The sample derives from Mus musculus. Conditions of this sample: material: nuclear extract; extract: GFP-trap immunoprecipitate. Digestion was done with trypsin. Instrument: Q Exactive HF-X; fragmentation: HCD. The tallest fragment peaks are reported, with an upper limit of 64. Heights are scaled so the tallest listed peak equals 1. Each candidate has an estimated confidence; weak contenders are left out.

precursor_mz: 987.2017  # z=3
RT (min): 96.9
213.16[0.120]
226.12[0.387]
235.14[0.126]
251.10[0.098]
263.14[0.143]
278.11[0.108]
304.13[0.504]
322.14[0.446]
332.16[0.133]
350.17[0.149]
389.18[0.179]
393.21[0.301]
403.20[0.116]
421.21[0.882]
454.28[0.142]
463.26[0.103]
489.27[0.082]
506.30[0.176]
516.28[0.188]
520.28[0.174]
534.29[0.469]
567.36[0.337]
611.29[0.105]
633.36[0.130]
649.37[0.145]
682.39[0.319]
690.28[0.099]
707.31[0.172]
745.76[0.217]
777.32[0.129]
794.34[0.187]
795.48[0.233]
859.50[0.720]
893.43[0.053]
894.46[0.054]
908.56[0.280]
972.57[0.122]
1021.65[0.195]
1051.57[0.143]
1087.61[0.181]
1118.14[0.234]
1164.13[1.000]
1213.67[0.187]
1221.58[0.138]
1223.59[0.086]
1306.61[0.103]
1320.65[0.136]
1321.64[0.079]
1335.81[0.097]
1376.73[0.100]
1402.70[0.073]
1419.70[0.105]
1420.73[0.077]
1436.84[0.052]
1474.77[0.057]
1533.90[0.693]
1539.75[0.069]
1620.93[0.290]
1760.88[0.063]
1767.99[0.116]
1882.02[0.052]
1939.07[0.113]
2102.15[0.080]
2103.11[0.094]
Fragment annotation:
1164.13 y21(2+)
421.21 b4
1533.90 y14
304.13 b3-H2O
534.29 b5
322.14 b3
226.12 int(PQ)
567.36 y5
682.39 y6
393.21 a4
1620.93 y15
908.56 y8
795.48 y7
1021.65 y9
516.28 b5-H2O
1213.67 y22(2+)
389.18 int(PQY)
506.30 a5
707.31 int(PQYGNF)
350.17 int(SYV)
263.14 int(YV)
1051.57 y19(2+)
454.28 y4
332.16 int(FSP)
633.36 b6
235.14 int(YV-CO)
213.16 int(VI)
1767.99 y16
403.20 b4-H2O
1939.07 y18
463.26 int(SYVI)
251.10 int(SY)
1335.81 y12
2102.15 y19
1321.64 b12-H2O
1436.84 y13
1882.02 y17
Proposed peptide: ASYVIVPQYGNFSPTSNLLLLDLGHLK
Certainty: 99%
Precursor mass error: -0.8 ppm | Share of listed intensity explained: 71% | Cleavages seen: 18 of 26 | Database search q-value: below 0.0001 | From protein: Intermembrane lipid transfer protein VPS13A (Vps13a, Q5H8C4) | Residues: 651-677 | Precursor neutral mass: 2958.583 Da | Residues whose order the peaks leave open: A1-Y3, P7-Q8, S16-L18, G24-K27